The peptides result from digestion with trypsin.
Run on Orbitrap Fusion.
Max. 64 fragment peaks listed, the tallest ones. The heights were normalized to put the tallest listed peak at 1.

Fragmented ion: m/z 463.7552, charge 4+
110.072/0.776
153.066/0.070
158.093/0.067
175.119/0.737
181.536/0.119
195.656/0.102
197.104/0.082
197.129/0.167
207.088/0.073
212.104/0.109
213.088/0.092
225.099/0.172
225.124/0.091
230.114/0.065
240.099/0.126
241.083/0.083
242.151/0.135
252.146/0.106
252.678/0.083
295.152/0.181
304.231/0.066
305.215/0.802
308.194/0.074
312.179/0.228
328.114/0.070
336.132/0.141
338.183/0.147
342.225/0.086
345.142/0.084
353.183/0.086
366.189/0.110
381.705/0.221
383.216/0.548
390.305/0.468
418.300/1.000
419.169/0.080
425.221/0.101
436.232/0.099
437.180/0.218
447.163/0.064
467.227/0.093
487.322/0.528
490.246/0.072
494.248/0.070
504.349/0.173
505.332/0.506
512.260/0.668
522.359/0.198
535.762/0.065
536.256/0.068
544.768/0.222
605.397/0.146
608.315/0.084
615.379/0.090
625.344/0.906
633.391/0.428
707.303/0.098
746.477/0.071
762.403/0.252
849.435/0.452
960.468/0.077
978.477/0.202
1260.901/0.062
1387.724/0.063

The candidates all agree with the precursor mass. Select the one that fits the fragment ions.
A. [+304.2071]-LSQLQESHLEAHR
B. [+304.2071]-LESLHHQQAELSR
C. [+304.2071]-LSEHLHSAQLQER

Selected: A, [+304.2071]-LSQLQESHLEAHR.

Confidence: confident, 99%
Explained peaks:
b1	418.300
y5	625.344
tag ion	305.215
imm(H)	110.072
y1	175.119
y4	512.260
y3	383.216
b2-H2O	487.322
b2	505.332
a1	390.305
y7	849.435
b3	633.391
y6	762.403
y2	312.179
y9-H2O 2+	544.768
y6 2+	381.705
y8	978.477
y2-NH3	295.152
int. SH	225.099
int. SHL	338.183
a3	605.397
int. QL	242.151
y3-NH3	366.189
y7 2+	425.221
int. ESHL	467.227
b3-H2O	615.379
int. QES	345.142
y5-NH3	608.315
int. SH-CO	197.104
y8-H2O	960.468
int. SH-H2O	207.088
b4	746.477
y4-H2O	494.248
y1-NH3	158.093